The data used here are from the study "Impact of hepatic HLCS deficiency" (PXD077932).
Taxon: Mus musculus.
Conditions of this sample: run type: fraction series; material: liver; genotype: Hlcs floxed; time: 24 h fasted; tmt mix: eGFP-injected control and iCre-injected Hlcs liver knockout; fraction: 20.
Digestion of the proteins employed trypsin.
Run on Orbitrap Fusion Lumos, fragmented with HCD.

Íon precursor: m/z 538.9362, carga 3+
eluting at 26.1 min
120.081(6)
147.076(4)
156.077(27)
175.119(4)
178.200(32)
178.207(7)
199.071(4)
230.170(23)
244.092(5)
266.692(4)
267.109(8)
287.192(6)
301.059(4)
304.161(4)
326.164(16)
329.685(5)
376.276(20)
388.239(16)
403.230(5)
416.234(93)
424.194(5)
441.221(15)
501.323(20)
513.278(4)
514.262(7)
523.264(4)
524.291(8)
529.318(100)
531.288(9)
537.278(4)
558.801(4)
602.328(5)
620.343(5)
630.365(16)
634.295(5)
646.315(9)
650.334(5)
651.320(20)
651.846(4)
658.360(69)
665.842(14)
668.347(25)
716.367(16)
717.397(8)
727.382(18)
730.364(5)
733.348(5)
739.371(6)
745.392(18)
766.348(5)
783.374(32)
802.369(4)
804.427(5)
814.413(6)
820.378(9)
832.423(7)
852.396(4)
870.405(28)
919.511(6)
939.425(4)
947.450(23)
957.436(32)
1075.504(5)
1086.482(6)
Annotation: [(156.077, "y1"), (441.221, "y3"), (668.347, "y5"), (783.374, "y6"), (870.405, "y7"), (957.436, "y8"), (1086.482, "y9"), (287.192, "b1"), (416.234, "b2"), (529.318, "b3"), (658.360, "b4"), (745.392, "b5"), (832.423, "b6"), (947.450, "b7"), (1075.504, "b8"), (665.842, "b10²⁺"), (730.364, "b11²⁺"), (267.109, "y2-H2O"), (424.194, "y3-NH3"), (523.264, "y4-NH3"), (650.334, "y5-H2O"), (651.320, "y5-NH3"), (326.164, "y5-NH3²⁺"), (766.348, "y6-NH3"), (852.396, "y7-H2O"), (939.425, "y8-H2O"), (727.382, "b5-H2O"), (814.413, "b6-H2O"), (388.239, "a2"), (501.323, "a3"), (630.365, "a4"), (717.397, "a5"), (804.427, "a6"), (244.092, "internal-DQ"), (513.278, "internal-QVRE"), (230.170, "whole tag")]
Matches:
* [TMT6plex]-GELESSDQVREH | high
Monoisotopic mass: 1613.7848 Da | Mass error: +1.2 ppm | Explained intensity: 77% | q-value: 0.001 | Precursor neutral mass: 1613.787 Da | Stretches of unproven order: none